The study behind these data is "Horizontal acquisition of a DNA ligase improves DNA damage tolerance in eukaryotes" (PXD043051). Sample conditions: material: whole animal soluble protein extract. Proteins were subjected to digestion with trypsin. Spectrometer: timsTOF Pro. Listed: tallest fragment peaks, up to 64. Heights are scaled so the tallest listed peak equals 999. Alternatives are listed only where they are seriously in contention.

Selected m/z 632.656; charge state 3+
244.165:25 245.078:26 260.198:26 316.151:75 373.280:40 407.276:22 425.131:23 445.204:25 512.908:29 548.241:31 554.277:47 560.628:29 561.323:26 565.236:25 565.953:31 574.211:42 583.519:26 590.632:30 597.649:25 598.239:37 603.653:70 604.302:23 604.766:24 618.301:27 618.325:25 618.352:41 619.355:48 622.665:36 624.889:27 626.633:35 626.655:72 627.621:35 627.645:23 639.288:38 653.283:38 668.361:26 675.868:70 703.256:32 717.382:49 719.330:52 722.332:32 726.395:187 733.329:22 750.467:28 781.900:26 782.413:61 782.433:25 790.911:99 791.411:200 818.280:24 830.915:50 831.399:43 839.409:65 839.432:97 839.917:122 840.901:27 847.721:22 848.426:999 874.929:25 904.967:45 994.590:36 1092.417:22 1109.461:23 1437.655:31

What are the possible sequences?
* SLDETDNQDKYTLLIK (confidence 99%)

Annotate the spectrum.
260.198 [y(2) +IK]; 373.280 [y(3) +L]; 750.467 [y(6) +YTL]; 561.323 [y(9)^2+ +QDK]; 618.352 [y(10)^2+ +N]; 675.868 [y(11)^2+ +D]; 726.395 [y(12)^2+ +T]; 790.911 [y(13)^2+ +E]; 848.426 [y(14)^2+ +D]; 565.953 [y(14)^3+]; 904.967 [y(15)^2+ +L]; 316.151 [b(3) +SLD]; 717.382 [y(12)-18^2+]; 781.900 [y(13)-18^2+]; 782.413 [y(13)-17^2+]; 839.409 [y(14)-18^2+]; 839.917 [y(14)-17^2+]; 565.236 [b(10)-17^2+]; 626.655 [parent-18^3+]; 245.078 [int(DE)]